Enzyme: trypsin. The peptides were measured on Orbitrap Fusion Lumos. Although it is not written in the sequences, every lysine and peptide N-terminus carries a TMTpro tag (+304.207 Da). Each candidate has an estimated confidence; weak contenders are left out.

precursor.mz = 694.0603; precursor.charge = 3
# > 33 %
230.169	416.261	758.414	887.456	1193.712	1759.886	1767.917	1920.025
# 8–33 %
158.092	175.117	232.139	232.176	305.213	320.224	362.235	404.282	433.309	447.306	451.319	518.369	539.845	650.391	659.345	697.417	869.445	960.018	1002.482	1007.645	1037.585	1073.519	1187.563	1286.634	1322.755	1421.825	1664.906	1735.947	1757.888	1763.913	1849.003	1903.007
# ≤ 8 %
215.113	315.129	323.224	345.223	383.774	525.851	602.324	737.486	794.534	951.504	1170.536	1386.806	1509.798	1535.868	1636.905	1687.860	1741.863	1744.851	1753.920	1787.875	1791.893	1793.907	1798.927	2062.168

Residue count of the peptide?
15 residues long.

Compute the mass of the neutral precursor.
2079.159 Da, from (m/z − 1.00728) × 3.

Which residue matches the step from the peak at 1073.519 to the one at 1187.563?
The interval measures 114.044 and matches asparagine (N), residue mass 114.043.

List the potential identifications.
GKVNADEVGGEALGR 99%

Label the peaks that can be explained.
158.092 y1-NH3, 175.117 y1, 215.113 y2-NH3, 232.139 y2, 305.213 tag ion, 315.129 int GGEA, 345.223 y3, 362.235 b1, 416.261 y4, 447.306 b3++, 539.845 b5++, 602.324 y6, 659.345 y7, 758.414 y8, 794.534 b2, 869.445 y9-H2O, 887.456 y9, 1002.482 y10, 1007.645 b4, 1073.519 y11, 1170.536 y12-NH3, 1187.563 y12, 1193.712 b6, 1286.634 y13, 1322.755 b7, 1421.825 b8, 1535.868 b10, 1636.905 a11, 1664.906 b11, 1735.947 b12

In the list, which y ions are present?
y1, y2, y3, y4, y6, y7, y8, y9, y10, y11, y12 and y13.

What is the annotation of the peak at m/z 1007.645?
At m/z 1007.645 the ion is b4, which denotes the first 4 residues (GKVN), charge 1+.